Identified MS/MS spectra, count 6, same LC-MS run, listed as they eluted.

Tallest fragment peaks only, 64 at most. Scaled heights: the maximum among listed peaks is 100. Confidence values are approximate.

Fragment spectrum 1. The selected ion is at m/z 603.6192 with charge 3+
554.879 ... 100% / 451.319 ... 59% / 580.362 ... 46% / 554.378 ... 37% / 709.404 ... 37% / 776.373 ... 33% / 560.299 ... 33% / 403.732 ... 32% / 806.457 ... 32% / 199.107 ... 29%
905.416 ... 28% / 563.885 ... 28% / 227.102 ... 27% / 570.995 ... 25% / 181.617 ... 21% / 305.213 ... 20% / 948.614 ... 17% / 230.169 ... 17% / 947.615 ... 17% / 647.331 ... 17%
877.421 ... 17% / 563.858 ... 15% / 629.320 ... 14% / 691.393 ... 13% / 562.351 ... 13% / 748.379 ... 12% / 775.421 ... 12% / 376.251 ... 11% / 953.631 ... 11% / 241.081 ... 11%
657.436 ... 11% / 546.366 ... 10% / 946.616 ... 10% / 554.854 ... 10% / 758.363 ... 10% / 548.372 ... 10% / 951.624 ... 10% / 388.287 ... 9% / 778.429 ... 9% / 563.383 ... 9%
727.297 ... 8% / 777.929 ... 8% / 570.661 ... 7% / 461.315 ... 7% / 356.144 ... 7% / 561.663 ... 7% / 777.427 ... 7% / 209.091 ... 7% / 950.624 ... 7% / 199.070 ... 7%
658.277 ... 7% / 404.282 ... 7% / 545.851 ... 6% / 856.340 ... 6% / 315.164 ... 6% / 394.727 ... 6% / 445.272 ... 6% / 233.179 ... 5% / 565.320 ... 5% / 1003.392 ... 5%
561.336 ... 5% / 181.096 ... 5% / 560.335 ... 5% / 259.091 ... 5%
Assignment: [TMTpro]-AS[Phospho]DSEEPEEK[TMTpro] (firm, 99%)
Calculated mass: 1807.8374 Da | Matched intensity: 41%
Annotated peaks: {"451.319": "y(1)", "580.362": "y(2)", "709.404": "y(3)", "806.457": "y(4)", "403.732": "y(4)++", "376.251": "b(1)", "658.277": "b(3)", "1003.392": "b(6)", "562.351": "y(2)-H2O", "691.393": "y(3)-H2O", "394.727": "y(4)-H2O++", "445.272": "b(2)-H3PO4", "560.299": "b(3)-H3PO4", "647.331": "b(4)-H3PO4", "727.297": "b(4)-H2O", "776.373": "b(5)-H3PO4", "856.340": "b(5)-H2O", "905.416": "b(6)-H3PO4", "356.144": "internal-EEP", "305.213": "tag ion"}

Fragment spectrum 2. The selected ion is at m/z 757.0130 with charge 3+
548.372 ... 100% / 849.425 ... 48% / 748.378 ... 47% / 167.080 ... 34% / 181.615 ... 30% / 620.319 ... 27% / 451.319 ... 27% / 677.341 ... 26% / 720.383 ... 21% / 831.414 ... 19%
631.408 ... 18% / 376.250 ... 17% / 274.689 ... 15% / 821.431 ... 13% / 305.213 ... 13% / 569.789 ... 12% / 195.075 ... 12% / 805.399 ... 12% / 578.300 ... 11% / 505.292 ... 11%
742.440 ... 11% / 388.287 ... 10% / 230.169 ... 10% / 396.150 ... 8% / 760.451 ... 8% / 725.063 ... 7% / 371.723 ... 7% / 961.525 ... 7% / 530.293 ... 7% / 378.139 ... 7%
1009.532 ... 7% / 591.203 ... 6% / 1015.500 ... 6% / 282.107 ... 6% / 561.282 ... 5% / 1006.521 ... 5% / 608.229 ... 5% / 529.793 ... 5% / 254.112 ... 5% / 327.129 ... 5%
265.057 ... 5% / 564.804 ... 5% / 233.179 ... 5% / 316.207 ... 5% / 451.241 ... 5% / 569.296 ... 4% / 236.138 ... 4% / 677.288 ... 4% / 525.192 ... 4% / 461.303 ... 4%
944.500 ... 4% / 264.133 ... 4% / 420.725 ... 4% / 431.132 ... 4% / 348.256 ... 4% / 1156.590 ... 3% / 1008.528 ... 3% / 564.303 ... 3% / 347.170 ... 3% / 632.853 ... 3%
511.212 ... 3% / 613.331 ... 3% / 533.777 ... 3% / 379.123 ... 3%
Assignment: [TMTpro]-AEDGATPS[Phospho]PSNET[Phospho]PK[TMTpro] (firm, 98%)
Calculated mass: 2268.0209 Da | Matched intensity: 60%
Annotated peaks: {"451.319": "y(1)", "548.372": "y(2)", "274.689": "y(2)++", "376.250": "b(1)", "505.292": "b(2)", "620.319": "b(3)", "677.341": "b(4)", "748.378": "b(5)", "849.425": "b(6)", "631.408": "y(3)-H3PO4", "316.207": "y(3)-H3PO4++", "760.451": "y(4)-H3PO4", "961.525": "y(6)-H3PO4", "529.793": "y(7)-H3PO4++", "831.414": "b(6)-H2O", "1015.500": "b(8)-H3PO4", "348.256": "a(1)", "720.383": "a(5)", "821.431": "a(6)", "265.057": "internal-PS[Phospho]", "305.213": "tag ion"}

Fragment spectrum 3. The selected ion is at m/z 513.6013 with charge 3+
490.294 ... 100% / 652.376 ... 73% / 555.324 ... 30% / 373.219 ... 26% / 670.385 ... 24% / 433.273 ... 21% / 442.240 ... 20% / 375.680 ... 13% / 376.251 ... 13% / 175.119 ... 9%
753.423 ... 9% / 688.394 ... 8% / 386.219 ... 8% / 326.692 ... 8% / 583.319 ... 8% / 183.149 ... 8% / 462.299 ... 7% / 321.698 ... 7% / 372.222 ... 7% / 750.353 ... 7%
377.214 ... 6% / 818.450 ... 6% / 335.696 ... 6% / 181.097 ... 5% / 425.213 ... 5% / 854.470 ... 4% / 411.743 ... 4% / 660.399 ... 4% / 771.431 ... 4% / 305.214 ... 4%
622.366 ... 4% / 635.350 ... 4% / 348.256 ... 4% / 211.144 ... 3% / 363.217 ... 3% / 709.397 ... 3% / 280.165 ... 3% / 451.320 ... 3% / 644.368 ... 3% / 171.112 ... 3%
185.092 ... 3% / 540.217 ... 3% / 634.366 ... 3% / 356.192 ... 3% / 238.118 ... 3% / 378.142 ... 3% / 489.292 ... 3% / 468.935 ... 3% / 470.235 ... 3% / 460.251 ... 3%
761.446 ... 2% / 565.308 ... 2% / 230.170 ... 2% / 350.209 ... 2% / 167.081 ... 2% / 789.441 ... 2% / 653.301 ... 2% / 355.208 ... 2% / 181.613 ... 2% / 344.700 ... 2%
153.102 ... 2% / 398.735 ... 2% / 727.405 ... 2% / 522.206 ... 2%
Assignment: [TMTpro]-AGGPTTPLS[Phospho]PTR (firm, 99%)
Calculated mass: 1537.7826 Da | Matched intensity: 78%
Annotated peaks: {"175.119": "y(1)", "373.219": "y(3)", "540.217": "y(4)", "653.301": "y(5)", "750.353": "y(6)", "375.680": "y(6)++", "376.251": "b(1)", "433.273": "b(2)", "490.294": "b(3)", "688.394": "b(5)", "789.441": "b(6)", "355.208": "y(3)-H2O", "356.192": "y(3)-NH3", "442.240": "y(4)-H3PO4", "522.206": "y(4)-H2O", "555.324": "y(5)-H3PO4", "652.376": "y(6)-H3PO4", "326.692": "y(6)-H3PO4++", "753.423": "y(7)-H3PO4", "377.214": "y(7)-H3PO4++", "854.470": "y(8)-H3PO4", "670.385": "b(5)-H2O", "771.431": "b(6)-H2O", "348.256": "a(1)", "462.299": "a(3)", "660.399": "a(5)", "761.446": "a(6)", "183.149": "internal-PL-CO", "211.144": "internal-PL", "378.142": "internal-PLS[Phospho]", "305.214": "tag ion"}

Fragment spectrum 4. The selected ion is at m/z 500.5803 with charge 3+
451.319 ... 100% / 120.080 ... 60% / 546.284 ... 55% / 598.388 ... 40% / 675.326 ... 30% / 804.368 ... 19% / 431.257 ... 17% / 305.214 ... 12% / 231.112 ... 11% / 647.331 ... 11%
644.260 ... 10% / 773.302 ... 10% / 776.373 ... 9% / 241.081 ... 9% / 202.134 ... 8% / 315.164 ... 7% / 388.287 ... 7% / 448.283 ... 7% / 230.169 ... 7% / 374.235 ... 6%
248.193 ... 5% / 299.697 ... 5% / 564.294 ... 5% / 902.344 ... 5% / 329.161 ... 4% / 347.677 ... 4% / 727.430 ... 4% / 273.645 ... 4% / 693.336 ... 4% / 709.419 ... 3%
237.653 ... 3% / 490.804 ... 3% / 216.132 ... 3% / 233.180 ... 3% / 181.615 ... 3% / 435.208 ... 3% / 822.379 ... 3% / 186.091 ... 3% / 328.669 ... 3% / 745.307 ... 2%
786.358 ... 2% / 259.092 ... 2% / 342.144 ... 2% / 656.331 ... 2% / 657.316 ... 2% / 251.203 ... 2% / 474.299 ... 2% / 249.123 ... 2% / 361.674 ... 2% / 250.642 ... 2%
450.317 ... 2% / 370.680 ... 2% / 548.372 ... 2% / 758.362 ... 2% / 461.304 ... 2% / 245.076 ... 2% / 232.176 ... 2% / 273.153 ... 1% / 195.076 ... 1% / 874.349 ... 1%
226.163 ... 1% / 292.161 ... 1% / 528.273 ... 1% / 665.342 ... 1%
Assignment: [TMTpro]-S[Phospho]GDEEFK[TMTpro] (firm, 99%)
Calculated mass: 1498.7202 Da | Matched intensity: 71%
Annotated peaks: {"451.319": "y(1)", "226.163": "y(1)++", "598.388": "y(2)", "299.697": "y(2)++", "727.430": "y(3)", "644.260": "b(3)", "773.302": "b(4)", "902.344": "b(5)", "709.419": "y(3)-H2O", "431.257": "b(2)-H3PO4", "546.284": "b(3)-H3PO4", "675.326": "b(4)-H3PO4", "804.368": "b(5)-H3PO4", "745.307": "a(4)", "874.349": "a(5)", "241.081": "internal-EE-H2O", "245.076": "internal-DE", "259.092": "internal-EE", "120.080": "imm F", "305.214": "tag ion"}

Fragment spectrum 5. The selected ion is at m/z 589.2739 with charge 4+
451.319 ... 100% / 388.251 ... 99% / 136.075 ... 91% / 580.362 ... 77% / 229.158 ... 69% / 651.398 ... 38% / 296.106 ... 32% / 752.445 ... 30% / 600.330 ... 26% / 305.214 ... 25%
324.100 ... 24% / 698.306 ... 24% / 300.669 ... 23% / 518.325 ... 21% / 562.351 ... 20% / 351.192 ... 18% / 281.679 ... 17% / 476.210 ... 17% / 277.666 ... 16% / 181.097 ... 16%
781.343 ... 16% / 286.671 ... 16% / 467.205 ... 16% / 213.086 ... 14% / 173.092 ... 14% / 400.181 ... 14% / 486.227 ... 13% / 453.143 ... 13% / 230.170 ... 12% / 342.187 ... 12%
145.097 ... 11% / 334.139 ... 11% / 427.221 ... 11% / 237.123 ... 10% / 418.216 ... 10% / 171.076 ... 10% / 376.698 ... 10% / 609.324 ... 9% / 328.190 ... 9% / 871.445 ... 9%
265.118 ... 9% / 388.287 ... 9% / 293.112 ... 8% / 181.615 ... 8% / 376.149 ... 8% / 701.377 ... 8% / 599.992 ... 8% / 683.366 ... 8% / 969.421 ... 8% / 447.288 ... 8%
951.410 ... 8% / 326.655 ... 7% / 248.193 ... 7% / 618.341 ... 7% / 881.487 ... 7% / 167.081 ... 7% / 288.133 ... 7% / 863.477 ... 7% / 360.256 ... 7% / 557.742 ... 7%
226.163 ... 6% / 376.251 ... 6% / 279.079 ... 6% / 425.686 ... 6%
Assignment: [TMTpro]-T[Phospho]PDTSTYC[Carbamidomethyl]YETAEK[TMTpro] (firm, 99%)
Calculated mass: 2353.0682 Da | Matched intensity: 54%
Annotated peaks: {"451.319": "y(1)", "226.163": "y(1)++", "580.362": "y(2)", "651.398": "y(3)", "752.445": "y(4)", "881.487": "y(5)", "486.227": "b(1)", "698.306": "b(3)", "562.351": "y(2)-H2O", "281.679": "y(2)-H2O++", "863.477": "y(5)-H2O", "600.330": "b(3)-H3PO4", "701.377": "b(4)-H3PO4", "781.343": "b(4)-H2O", "969.421": "b(6)-H2O", "145.097": "internal-TA-CO", "173.092": "internal-TA", "213.086": "internal-PD", "237.123": "internal-TY-CO", "265.118": "internal-TY", "293.112": "internal-YE", "296.106": "internal-YC[Carbamidomethyl]-CO", "324.100": "internal-YC[Carbamidomethyl]", "453.143": "internal-C[Carbamidomethyl]YE", "136.075": "imm Y", "305.214": "tag ion"}

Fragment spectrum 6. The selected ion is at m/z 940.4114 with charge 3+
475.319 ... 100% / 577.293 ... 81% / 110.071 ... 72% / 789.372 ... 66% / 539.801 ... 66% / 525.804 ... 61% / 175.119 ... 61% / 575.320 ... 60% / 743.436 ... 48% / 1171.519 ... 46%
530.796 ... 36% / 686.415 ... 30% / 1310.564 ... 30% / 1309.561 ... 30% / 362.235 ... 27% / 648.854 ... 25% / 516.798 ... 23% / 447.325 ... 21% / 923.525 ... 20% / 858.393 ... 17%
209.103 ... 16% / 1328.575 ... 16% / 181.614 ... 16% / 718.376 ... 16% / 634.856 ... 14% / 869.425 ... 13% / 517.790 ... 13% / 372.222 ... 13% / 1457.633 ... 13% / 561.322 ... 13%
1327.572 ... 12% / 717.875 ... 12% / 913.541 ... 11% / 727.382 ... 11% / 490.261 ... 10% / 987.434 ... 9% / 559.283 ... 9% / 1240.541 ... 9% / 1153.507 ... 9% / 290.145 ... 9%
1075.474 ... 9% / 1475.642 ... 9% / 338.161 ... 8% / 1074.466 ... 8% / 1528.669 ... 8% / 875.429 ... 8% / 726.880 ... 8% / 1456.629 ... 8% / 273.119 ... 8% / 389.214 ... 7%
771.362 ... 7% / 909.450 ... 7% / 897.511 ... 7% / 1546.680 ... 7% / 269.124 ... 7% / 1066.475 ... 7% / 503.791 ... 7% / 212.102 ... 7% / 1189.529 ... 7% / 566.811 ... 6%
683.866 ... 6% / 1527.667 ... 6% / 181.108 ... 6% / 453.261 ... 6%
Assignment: [TMTpro]-GLPNGPTHAFSS[Phospho]PSES[Phospho]PDSTVDR (good, 85%); else [TMTpro]-GLPNGPTHAFS[Phospho]SPSES[Phospho]PDSTVDR (speculative, 15%)
Localization is not certain.
Calculated mass: 2818.2173 Da | Matched intensity: 68%
Annotated peaks (best match): {"175.119": "y(1)", "290.145": "y(2)", "389.214": "y(3)", "490.261": "y(4)", "577.293": "y(5)", "789.372": "y(7)", "362.235": "b(1)", "475.319": "b(2)", "686.415": "b(4)", "743.436": "b(5)", "539.801": "b(8)++", "575.320": "b(9)++", "648.854": "b(10)++", "273.119": "y(2)-NH3", "559.283": "y(5)-H2O", "771.362": "y(7)-H2O", "858.393": "y(8)-H3PO4", "987.434": "y(9)-H3PO4", "1074.466": "y(10)-H3PO4", "1171.519": "y(11)-H3PO4", "923.525": "b(7)-H2O", "530.796": "b(8)-H2O++", "566.811": "b(9)-NH3++", "726.880": "b(12)-H3PO4++", "447.325": "a(2)", "181.108": "internal-HA-CO", "209.103": "internal-HA", "212.102": "internal-PN", "269.124": "internal-PNG", "110.071": "imm H", "727.382": "b(12)-H3PO4++ M+1", "1075.474": "y(10)-H3PO4 M+1"}

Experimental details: The specimen is from Homo sapiens. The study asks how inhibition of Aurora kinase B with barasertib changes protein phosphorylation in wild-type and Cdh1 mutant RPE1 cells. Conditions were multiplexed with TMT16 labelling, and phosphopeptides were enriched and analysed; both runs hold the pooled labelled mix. Conditions of this sample: strain: RPE1; material: cells; tmt mix: wild type and Cdh1 mutant, barasertib and untreated. The proteins had been digested by trypsin. Measured on Orbitrap Eclipse (HCD).